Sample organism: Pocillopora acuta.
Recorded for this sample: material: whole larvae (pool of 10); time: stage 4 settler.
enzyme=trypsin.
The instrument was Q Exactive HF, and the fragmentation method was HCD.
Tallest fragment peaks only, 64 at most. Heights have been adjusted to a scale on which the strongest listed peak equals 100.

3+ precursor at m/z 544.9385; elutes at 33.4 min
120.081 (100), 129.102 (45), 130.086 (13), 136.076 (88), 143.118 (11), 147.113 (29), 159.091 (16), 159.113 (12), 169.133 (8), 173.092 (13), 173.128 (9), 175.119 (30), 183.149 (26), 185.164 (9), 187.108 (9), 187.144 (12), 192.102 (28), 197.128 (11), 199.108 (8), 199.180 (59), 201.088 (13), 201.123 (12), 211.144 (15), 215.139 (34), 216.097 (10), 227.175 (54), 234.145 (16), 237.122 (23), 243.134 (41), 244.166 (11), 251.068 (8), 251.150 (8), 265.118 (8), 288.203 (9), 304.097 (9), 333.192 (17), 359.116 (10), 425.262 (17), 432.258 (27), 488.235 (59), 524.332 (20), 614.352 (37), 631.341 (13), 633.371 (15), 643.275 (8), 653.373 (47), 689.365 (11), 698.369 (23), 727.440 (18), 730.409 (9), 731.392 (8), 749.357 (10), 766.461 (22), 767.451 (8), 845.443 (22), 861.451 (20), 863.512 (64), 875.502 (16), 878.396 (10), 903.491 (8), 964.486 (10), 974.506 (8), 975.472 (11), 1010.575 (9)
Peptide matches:
- YTQDDFPIEVHLR (confidence 0.99)
Molecular formula: C74H109N19O23 | Calculated monoisotopic mass: 1631.7944 Da | Mass error: -0.4 ppm | Bonds covered: 9 of 12 | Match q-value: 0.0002 | Residues the ladder does not order: Y1-T2, Q3-D5
Fragment assignments:
120.081 F immonium
136.076 Y immonium
863.512 y7
653.373 y5
175.119 y1
432.258 y7++
237.122 a2
766.461 y6
524.332 y4
425.262 y3
1010.575 y8
288.203 y2
265.118 b2